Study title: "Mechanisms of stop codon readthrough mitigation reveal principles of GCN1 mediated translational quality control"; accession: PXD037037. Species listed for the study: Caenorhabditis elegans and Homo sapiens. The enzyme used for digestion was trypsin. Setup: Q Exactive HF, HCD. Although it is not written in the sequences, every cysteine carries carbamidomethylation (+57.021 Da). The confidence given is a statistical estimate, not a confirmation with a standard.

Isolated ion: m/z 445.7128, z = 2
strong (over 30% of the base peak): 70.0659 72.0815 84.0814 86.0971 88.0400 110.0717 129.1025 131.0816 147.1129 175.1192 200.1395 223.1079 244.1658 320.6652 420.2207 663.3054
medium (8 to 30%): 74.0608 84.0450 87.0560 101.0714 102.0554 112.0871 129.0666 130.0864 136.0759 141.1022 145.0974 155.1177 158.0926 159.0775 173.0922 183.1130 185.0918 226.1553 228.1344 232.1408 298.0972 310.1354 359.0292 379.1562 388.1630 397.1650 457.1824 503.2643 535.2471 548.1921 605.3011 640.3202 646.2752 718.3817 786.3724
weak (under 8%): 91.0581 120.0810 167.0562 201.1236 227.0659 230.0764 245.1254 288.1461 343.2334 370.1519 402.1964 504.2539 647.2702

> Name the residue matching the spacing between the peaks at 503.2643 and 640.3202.
For a gap of 137.0559, the match is histidine (H), with residue mass 137.0589.

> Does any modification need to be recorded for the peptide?
None to report.

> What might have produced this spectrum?
SYHCVPK
How sure: almost certain

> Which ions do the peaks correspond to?
a2	223.11
H immonium	110.07
y1-H2O	129.10
y1	147.11
P immonium	70.07
K-NH3 immonium	84.08
y2	244.17
y5++	320.67
V immonium	72.08
y1-NH3	130.09
int HCV	397.17
Y immonium	136.08
y4	503.26
y2-H2O	226.16
b3	388.16
y5	640.32
b4	548.19
b3-H2O	370.15
y3	343.23
y6++	402.20

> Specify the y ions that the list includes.
y1, y2, y3, y4, y5 and y6.